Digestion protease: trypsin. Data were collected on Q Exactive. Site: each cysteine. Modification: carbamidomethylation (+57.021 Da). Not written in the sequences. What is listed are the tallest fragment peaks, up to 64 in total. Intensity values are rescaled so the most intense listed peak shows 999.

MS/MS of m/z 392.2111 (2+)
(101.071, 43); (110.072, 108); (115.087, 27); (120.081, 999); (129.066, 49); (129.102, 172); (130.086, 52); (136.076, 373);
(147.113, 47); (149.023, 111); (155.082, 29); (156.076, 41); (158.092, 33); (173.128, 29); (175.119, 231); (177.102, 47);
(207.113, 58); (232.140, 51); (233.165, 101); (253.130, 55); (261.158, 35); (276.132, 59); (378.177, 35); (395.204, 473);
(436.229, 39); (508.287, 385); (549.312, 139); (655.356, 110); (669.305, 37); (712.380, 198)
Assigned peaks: 175.119 y1+, 232.140 y2+, 395.204 y3+, 508.287 y4+, 655.356 y5+, 712.380 y6+, 129.066 b2+, 276.132 b3+, 158.092 y1-NH3+, 378.177 y3-NH3+, 101.071 a2+, 233.165 FL-CO internal, 261.158 FL internal, 120.081 Imm-F, 136.076 Imm-Y
Call: AGFLYGR (highly likely); else AGFIYGR (less likely)
Mods: none
Theoretical neutral mass: 782.4075 Da
Bonds covered: 6 of 6
Order not fixed by the main ion series: none